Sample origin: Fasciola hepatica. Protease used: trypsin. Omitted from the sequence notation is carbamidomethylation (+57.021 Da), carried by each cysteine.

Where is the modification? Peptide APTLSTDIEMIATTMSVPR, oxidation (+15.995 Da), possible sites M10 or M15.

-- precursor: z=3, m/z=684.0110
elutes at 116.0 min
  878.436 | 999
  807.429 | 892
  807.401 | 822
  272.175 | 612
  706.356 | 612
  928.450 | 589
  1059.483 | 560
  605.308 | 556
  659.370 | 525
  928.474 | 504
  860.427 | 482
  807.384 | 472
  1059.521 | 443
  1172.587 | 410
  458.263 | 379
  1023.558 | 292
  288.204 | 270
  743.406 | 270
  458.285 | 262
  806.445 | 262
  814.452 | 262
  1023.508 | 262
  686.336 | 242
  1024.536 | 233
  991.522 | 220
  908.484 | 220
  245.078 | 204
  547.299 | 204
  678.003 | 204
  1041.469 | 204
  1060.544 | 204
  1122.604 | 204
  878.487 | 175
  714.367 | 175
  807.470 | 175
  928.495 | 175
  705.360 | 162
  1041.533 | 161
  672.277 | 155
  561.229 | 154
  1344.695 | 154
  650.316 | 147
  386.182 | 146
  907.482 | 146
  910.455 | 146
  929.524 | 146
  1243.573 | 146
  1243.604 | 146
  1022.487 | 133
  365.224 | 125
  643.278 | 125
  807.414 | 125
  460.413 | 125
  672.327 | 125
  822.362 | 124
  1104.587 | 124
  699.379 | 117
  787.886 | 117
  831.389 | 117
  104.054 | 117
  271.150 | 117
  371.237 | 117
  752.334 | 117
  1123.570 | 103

The ions y6 at 706.356, y7 at 807.401 and y8 at 878.436 fit M15 and not M10. Position of the modification: M15. Written out: APTLSTDIEMIATTM[Oxidation]SVPR.

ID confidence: firm, 99%
Peaks accounted for: y8 (878.436), y7 (807.401), y2 (272.175), y6 (706.356), y5 (605.308), b9 (928.474), y8-H2O (860.427), b10 (1059.521), b11 (1172.587), y7-CH4SO (743.406), b7 (686.336), y9 (991.522), precursor-H2O 3+ (678.003), b13 (1344.695), b9-H2O (910.455), b12 (1243.604), b4-H2O (365.224), imm. M (104.054), y3 (371.237)